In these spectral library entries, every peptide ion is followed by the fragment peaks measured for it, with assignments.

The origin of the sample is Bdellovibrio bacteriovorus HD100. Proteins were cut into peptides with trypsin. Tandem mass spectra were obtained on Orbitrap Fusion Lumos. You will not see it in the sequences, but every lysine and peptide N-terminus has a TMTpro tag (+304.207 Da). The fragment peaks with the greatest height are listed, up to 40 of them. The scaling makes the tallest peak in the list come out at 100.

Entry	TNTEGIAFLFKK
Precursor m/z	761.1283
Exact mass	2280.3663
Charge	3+
质荷比  相对强度  归属
226.817  34
230.170  24
233.179  13
305.214  21  cleaved tag
323.224  9
388.288  12
404.211  8
406.262  16  b1
426.758  9
427.260  12
435.763  12
442.314  10  y2++
451.319  45  y1
515.849  10  y3++
520.305  11  b2
572.390  13  y4++
621.349  10  b3
645.927  13  y5++
681.444  12  y6++
750.394  17  b4
766.499  11  y8++
807.415  40  b5
883.622  16  y2
916.029  18  b11++
920.499  28  b6
989.086  9
991.535  33  b7
1025.604  12
1030.687  20  y3
1060.621  100
1062.625  71
1063.628  80
1138.605  17  b8
1143.774  13  y4
1251.690  13  b9
1290.841  15  y5
1361.883  20  y6
1959.098  30
1967.125  21
1971.131  25
Probability: 0.99

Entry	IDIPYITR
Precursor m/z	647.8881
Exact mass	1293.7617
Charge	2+
质荷比  相对强度  归属
226.826  8
230.170  3
233.128  2  internal-PY-CO
259.140  5  y2-NH3
261.123  8  internal-PY
276.166  3  y2
305.214  5  cleaved tag
340.250  2
372.231  5
374.207  8  internal-IPY
389.251  3  y3
390.303  5  a1
418.298  8  b1
475.254  2  internal-PYIT
533.325  35  b2
589.334  2
606.322  2
618.414  2  a3
632.339  12  y5-NH3
638.884  3  precursor-H2O++
718.422  2
743.461  2  b4
744.440  3  y6-H2O
745.426  5  y6-NH3
762.449  100  y6
783.399  2
860.448  2  y7-NH3
877.476  11  y7
878.540  3
906.524  15  b5
990.561  3
1019.614  3  b6
1062.588  3
1065.603  6
1116.607  8
1122.624  9
1133.630  39
1134.631  61
1137.641  43
1139.649  56
Probability: 0.99

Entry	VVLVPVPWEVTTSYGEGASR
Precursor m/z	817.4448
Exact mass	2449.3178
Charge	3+
质荷比  相对强度  归属
125.071  5
169.133  6  internal-VP-CO
175.119  5  y1
197.128  4  internal-VP
226.815  24
226.831  14
256.144  20  internal-PW-CO
284.139  30  internal-PW
316.129  3  internal-WE
358.255  7
376.287  7  a1
385.188  3
390.209  10  y4
404.283  23  b1
413.182  39  internal-PWE
484.255  4
503.350  30  b2
512.249  11  internal-VPWE
519.249  3  y5
576.272  12  y6
588.438  5  a3
615.432  4
616.434  72  b3
687.509  6  a4
714.500  4
715.503  100  b4
739.335  11  y7
745.488  4
770.858  3
812.556  6  b5
826.369  16  y8
910.615  3
911.624  41  b6
927.413  22  y9
1010.458  3  y10-H2O
1028.462  40  y10
1127.530  25  y11
1256.575  21  y12
1442.659  4  y13
1539.706  19  y14
Probability: 0.99

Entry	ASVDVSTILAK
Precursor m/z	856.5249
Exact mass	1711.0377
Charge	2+
质荷比  相对强度  归属
226.811  28
226.827  93
230.170  29
233.180  18
305.214  42  cleaved tag
376.250  41  b1
388.287  14
404.282  33
451.320  94  y1
463.283  33  b2
503.350  17
522.356  80  y2
562.353  30  b3
635.443  53  y3
677.379  100  b4
745.261  13
748.528  18  y4
760.470  17
776.447  34  b5
839.444  21
847.522  29  precursor-H2O++
849.575  14  y5
863.480  25  b6
936.605  29  y6
946.516  33  b7-H2O
964.525  30  b7
1023.562  13
1035.669  40  y7
1059.602  41  b8-H2O
1077.611  37  b8
1150.703  11  y8
1190.690  51  b9
1261.734  23  b10
1336.804  18  y10
1479.857  12
1550.911  59
1551.904  67
1554.912  51
1555.863  12
1556.927  46
Probability: 0.99